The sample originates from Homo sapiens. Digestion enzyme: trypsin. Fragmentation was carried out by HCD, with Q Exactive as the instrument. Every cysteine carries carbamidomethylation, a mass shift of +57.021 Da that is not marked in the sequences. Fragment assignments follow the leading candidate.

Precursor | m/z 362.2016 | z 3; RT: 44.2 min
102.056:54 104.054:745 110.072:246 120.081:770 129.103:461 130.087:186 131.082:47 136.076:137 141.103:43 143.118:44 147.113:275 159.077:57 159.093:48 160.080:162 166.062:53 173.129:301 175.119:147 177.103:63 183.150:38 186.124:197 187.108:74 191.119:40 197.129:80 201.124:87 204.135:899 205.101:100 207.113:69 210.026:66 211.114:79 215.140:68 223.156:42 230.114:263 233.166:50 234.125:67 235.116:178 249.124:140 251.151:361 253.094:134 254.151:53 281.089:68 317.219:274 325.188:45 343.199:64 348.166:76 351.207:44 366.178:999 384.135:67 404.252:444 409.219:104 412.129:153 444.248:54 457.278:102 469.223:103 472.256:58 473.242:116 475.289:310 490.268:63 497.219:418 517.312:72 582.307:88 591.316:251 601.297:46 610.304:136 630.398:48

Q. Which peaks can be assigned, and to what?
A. y1 (147.113), y2 (204.135), y3 (317.219), y4 (404.252), y5 (475.289), b2 (251.151), b3 (366.178), b4 (497.219), b5 (610.304), y1-H2O (129.103), y1-NH3 (130.087), y2-H2O (186.124), y2-NH3 (187.108), y5-H2O (457.278), y7-H2O(2+) (351.207), b3-H2O (348.166), a2 (223.156), a4 (469.223), a5 (582.307), int(AS-CO) (131.082), int(AS) (159.077), int(SL-CO) (173.129), int(SL) (201.124), int(HD) (253.094), int(HDM) (384.135), M immonium (104.054), H immonium (110.072)

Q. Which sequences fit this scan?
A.
1. LHDMLASLGK [confident, 99%]